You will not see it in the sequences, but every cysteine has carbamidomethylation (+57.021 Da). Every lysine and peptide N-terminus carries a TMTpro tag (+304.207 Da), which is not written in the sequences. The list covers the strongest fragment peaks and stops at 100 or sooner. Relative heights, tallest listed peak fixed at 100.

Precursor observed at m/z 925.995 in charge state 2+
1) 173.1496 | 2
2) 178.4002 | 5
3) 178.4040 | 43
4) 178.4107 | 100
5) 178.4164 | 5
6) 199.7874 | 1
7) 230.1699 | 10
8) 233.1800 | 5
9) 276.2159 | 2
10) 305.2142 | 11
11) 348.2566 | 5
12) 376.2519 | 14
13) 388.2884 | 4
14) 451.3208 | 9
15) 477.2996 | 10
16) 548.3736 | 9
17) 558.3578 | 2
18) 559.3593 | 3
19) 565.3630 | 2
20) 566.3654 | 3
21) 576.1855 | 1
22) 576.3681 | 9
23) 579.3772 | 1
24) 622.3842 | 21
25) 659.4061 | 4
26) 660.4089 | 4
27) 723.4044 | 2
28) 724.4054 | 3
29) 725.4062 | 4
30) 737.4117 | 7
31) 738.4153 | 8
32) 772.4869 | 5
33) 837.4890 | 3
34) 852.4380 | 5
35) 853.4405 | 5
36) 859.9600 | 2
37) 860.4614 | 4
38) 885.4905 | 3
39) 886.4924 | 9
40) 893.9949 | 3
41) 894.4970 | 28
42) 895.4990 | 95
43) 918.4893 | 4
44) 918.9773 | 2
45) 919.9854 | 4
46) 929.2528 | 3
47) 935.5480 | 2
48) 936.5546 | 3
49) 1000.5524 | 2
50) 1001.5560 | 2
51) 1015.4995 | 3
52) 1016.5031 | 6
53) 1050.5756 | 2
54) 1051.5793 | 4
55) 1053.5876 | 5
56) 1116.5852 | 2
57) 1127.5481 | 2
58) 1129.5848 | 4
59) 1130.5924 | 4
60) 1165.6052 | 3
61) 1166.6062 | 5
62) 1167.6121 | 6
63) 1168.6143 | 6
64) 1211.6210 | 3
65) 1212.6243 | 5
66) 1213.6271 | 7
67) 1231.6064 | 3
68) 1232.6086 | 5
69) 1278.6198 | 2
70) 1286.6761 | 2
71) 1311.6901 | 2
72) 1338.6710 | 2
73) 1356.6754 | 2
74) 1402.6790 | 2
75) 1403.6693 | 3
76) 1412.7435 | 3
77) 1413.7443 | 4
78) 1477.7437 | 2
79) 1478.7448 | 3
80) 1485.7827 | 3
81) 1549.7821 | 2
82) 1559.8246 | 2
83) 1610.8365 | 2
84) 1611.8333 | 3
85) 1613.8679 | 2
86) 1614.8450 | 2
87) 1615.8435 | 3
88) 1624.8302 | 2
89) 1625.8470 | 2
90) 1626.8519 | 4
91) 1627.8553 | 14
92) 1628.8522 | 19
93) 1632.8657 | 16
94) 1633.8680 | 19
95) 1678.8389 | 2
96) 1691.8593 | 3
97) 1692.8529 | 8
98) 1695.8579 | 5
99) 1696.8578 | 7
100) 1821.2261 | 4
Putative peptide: ATVM[Oxidation]LYDDGNK
Posterior probability: 0.90
Mods: oxidation on M4
Theoretical neutral mass: 1849.9741 Da
Share of listed intensity explained: 18%
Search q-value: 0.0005
Species: Homo sapiens
Matched peaks:
tag ion	305.21
a1	348.26
b1	376.25
y1	451.32
b2	477.30
a3	548.37
b3-H2O	558.36
y2	565.36
b3	576.37
y3	622.38
b4-CH4SO	659.41
b4	723.40
y4	737.41
b5-CH4SO	772.49
y5	852.44
parent-CH4SO^2	893.99
b6-CH4SO	935.55
y6	1015.50
b7-CH4SO	1050.58
b8-CH4SO	1165.61
y8-CH4SO	1211.62
y9-H2O	1356.68

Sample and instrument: Organism(s): Homo sapiens. Conditions of this sample: strain: HCT116; material: cell lysate; extract: soluble fraction after 48-58 °C heat gradient; multiplexed treatments: water control, O-acetyl-ADP-ribose, ADP-ribose, nicotinamide, NAD, AMP (1 mM each). Proteolysis was carried out with trypsin. Acquisition details: instrument Orbitrap Fusion Lumos, fragmentation HCD.